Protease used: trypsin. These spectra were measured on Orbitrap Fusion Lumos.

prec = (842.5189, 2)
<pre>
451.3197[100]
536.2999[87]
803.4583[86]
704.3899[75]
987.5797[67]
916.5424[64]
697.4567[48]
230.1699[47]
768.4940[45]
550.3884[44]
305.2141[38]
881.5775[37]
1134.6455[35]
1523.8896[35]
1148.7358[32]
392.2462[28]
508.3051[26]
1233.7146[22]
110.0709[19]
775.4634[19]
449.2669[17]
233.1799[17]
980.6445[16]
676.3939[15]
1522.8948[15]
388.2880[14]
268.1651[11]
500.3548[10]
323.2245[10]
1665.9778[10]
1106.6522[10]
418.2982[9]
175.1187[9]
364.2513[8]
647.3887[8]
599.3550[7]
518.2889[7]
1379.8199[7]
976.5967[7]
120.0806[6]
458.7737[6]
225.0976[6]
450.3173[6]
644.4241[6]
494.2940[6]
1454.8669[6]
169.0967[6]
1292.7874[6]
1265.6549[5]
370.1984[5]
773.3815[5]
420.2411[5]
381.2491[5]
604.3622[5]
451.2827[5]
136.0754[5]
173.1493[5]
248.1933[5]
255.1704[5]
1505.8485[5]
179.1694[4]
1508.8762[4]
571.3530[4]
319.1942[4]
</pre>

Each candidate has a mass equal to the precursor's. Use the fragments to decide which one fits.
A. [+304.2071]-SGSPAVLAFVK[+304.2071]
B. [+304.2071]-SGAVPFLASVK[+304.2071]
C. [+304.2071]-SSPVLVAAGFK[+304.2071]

A, peptide [+304.2071]-SGSPAVLAFVK[+304.2071].

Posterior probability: 99%
Ion assignments:
ion	m/z
imm. F	120.0806
internal PA	169.0967
internal PAV	268.1651
intact tag	305.2141
a1	364.2513
internal PAVL	381.2491
b1	392.2462
b2	449.2669
y1	451.3197
a3	508.3051
b3-H2O	518.2889
b3	536.2999
y2	550.3884
internal PAVLAF	599.3550
a5	676.3939
y3	697.4567
b5	704.3899
y4	768.4940
a6	775.4634
b6	803.4583
y5	881.5775
b7	916.5424
y6	980.6445
b8	987.5797
a9	1106.6522
b9	1134.6455
y8	1148.7358
b10	1233.7146
y10	1292.7874